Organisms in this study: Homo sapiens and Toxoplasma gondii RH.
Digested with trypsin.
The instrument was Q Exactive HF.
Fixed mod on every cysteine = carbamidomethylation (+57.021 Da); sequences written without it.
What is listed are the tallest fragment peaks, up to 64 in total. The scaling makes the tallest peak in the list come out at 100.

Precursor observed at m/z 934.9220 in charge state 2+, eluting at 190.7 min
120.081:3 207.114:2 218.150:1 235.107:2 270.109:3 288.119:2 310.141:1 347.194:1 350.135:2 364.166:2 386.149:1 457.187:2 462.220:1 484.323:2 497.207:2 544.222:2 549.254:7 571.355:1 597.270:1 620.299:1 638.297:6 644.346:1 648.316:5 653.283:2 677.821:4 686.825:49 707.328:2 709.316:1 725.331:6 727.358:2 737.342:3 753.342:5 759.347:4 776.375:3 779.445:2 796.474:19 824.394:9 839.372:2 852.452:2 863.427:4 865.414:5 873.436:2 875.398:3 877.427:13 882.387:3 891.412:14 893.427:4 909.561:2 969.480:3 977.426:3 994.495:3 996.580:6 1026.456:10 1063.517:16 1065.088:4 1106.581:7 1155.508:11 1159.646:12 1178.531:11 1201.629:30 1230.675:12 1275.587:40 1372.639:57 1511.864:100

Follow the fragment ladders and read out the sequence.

Precursor m/z 934.9220 at 2+ works out to 1867.829 Da neutral mass.

Beginning at water plus a proton (19.018), read the y ions from the C-terminus:
y2 218.150: +199.132 = a gap consistent with A + K
y3 347.194: +129.044 = E
y4 462.220: +115.026 = D
y5 549.254: +87.034 = S
y6 648.316: +99.062 = V
y7 776.375: +128.059 = Q
y8 877.427: +101.052 = T
y9 1063.517: +186.090 = W
y10 1178.531: +115.014 = D
y11 1275.587: +97.056 = P
y12 1372.639: +97.052 = P
The last y ion falls 496.20 short of MH+, which corresponds to an unresolved gap

With a proton (1.007) as the starting point, the b ladder from the N-terminus reads:
b2 235.107: +234.100 = a gap consistent with A + Y, or F + S, or H + P
b4 497.207: +262.100 = a gap consistent with D + F, or M + M

What the steps support is [234.100 Da][262.100 Da]PPDWTQVSDE[199.132 Da]; they leave the rest open.

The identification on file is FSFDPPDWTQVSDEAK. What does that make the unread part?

The gap of 234.100 is FS, calculated 234.100.
The gap of 262.100 is FD, calculated 262.095.
The gap of 199.132 is AK, calculated 199.132.
Its calculated mass is 1867.826 Da, and the precursor gives 1867.829.

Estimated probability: 99%
Assignments: 120.081 immonium F; 207.114 a2; 218.150 y2; 235.107 b2; 310.141 internal-DPP; 347.194 y3; 350.135 internal-SFD; 364.166 b3-H2O; 462.220 y4; 497.207 b4; 549.254 y5; 597.270 internal-PPDWT; 638.297 y11^2+; 648.316 y6; 677.821 y12-H2O^2+; 686.825 y12^2+; 725.331 internal-PPDWTQ; 759.347 y7-NH3; 776.375 y7; 877.427 y8; 1063.517 y9; 1178.531 y10; 1275.587 y11; 1372.639 y12